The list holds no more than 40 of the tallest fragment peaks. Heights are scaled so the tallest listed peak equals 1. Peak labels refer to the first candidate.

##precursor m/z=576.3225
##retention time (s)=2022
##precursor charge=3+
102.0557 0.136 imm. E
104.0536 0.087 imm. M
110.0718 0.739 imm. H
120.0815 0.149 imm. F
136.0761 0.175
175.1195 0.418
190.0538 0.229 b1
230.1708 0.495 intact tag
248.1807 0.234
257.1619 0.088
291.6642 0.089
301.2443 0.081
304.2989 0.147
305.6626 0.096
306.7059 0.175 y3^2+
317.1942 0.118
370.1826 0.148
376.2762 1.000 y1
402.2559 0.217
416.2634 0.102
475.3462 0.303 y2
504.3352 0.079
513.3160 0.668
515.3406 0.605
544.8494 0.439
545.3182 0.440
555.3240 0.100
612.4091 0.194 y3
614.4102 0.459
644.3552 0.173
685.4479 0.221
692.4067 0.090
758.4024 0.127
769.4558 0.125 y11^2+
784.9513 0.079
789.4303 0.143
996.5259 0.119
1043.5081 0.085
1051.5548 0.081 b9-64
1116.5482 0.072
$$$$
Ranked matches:
1) [+42.0106]-M[+15.9949]EFSRPPLVHVK[+229.1629], good
Mods: acetylation on the N-terminus, oxidation on M1 and a TMT 6/10/11-plex tag on K12
Monoisotopic mass: 1725.9439 Da
Matched intensity: 39%
Protein match: Sulfotransferase 1A1 (Sult1a1, P17988)
Residues: 1-12
Species: Rattus norvegicus
Order not shown by the fragments: E2-V9

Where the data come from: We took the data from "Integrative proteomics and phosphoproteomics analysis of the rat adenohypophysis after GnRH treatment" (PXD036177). The biological material was derived from Rattus norvegicus. Sample conditions: material: adenohypophysis; multiplexed conditions: negative control and GnRH (gonadorelin) treated. Cleavage enzyme: trypsin. Instrument: Q Exactive HF, HCD.